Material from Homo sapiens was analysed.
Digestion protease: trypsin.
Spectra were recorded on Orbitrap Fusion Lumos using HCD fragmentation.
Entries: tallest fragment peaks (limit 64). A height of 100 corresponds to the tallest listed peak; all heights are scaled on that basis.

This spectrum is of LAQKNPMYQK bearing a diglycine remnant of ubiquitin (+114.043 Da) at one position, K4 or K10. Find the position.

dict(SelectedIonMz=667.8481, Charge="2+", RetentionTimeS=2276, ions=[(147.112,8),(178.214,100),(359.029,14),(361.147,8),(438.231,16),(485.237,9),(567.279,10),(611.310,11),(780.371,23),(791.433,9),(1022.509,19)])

y1 at 147.112 and y3 at 438.231 can be explained by K4 but not by K10. The modification is located at K4, i.e. LAQK[GG]NPMYQK.

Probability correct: 0.99
Explained peaks: 780.371 y6, 1022.509 y7, 438.231 y3, 611.310 y9²⁺, 567.279 y8-NH3²⁺, 147.112 y1